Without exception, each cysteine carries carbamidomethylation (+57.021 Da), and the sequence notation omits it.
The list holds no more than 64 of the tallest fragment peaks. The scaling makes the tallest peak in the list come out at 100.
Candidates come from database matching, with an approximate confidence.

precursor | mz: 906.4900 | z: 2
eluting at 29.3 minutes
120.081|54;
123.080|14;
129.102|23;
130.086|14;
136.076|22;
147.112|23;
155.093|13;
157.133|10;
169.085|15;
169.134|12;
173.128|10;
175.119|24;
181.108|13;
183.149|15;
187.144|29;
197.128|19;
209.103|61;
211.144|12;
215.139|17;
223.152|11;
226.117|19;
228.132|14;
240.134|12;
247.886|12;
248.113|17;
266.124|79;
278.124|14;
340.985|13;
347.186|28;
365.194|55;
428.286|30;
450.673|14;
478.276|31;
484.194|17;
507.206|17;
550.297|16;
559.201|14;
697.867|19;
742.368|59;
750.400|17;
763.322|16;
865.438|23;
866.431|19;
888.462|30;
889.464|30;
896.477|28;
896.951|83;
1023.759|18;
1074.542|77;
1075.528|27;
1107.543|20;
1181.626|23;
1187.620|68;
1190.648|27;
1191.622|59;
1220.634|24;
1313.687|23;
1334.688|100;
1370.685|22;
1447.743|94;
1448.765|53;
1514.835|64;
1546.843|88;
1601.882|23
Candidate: HQVLFIADEIQ(deam)TGLAR
Estimated probability: 90%
Other contenders: none
Modified residues: deamidation on Q11; Chemical formula: C81H130N22O25; Calculated monoisotopic mass: 1810.9577 Da; Precursor mass error: +4.2 ppm; Protein: Ornithine aminotransferase, mitochondrial (OAT, P04181); Protein positions: 256-271; Species: Homo sapiens; Measured neutral mass: 1810.965 Da; Order not fixed by the main ion series: H1-Q2, A7-D8, E9-A15
Peak assignments:
1334.688 y12
1546.843 y14
266.124 b2
1074.542 y10
1187.620 y11
365.194 b3
120.081 imm(F)
478.276 b4
889.464 y8 isotope
888.462 y8
347.186 b3-H2O
175.119 y1
248.113 b2-H2O

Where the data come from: Source organism: Homo sapiens. The sample: run type: fraction series; strain: HEK293; material: cells; fraction: 08. Protease for the digest: trypsin. Spectra were acquired by HCD fragmentation.